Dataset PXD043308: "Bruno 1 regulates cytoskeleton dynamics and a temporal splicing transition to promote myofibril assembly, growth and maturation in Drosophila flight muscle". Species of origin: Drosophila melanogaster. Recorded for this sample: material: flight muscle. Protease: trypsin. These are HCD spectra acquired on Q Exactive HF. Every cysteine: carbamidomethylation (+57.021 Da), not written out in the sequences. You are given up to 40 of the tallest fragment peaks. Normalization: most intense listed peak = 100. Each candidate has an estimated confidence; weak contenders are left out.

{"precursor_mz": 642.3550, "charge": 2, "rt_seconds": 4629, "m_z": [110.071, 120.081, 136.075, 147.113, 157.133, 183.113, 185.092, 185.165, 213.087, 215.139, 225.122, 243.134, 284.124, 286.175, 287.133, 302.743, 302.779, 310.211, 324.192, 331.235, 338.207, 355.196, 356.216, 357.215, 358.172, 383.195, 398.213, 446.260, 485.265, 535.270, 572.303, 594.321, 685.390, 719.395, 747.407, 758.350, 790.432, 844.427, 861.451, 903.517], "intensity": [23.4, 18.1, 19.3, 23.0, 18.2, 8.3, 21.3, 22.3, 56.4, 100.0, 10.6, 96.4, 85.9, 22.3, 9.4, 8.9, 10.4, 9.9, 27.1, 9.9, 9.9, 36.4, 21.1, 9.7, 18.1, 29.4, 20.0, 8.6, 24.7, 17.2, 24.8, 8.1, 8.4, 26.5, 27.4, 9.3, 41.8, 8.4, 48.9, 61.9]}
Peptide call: (pyro)-QVLVNGMLDALK (0.99)
Molecular formula: C57H98N14O17S | Error: -0.0 ppm | Matched intensity: 16% | Bonds covered: 7 of 11 | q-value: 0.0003 | Protein match: GH07286p (Dmel\CG13850, Q9VD14) | Protein positions: 439-450
Marked peaks: 147.113 [y(1)], 331.235 [y(3)], 446.260 [y(4)], 747.407 [y(7)], 861.451 [y(8)], 324.192 [b(3)], 594.321 [b(6)], 844.427 [y(8)-NH3], 183.113 [a(2)]